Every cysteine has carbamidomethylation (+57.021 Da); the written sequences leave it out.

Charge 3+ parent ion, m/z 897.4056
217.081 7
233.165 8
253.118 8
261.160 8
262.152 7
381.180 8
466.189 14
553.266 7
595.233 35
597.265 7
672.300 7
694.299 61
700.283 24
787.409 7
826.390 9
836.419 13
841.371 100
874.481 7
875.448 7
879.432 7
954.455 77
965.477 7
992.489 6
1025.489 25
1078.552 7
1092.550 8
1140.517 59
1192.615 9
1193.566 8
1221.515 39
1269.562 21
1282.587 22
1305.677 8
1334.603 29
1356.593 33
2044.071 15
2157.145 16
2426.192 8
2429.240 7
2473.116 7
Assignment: GCTMLHPGYGFLSEN(deam)ALFVEMCR - 0.99
Modifications: deamidation on N15
Formula: C117H176N30O35S4
Calculated monoisotopic mass: 2689.1797 Da
Precursor error: +5.7 ppm
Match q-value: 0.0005
Stretches of unproven order: G1-C2, T3-H6, P7-F11, M21-R23
Interpreted peaks:
mz,ion
217.08,internal SE
233.17,internal FL-CO
261.16,internal FL
466.19,y3
595.23,y4
672.30,a6
694.30,y5
700.28,b6
841.37,y6
954.46,y7
1025.49,y8
1140.52,y9
1221.52,b11
1269.56,y10
1334.60,b12
1356.59,y11
2473.12,y21

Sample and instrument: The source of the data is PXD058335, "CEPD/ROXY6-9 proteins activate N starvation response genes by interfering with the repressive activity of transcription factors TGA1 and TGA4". The sample derives from Arabidopsis thaliana. Recorded for this sample: strain: Col-0; material: root; treatment: biotin 150 µM, 1 h; extract: streptavidin pull-down of biotinylated proteins. Protease for the digest: trypsin. Instrument of acquisition: Q Exactive HF. Processing: isotope clusters collapsed and converted to charge 1; other peaks left as measured.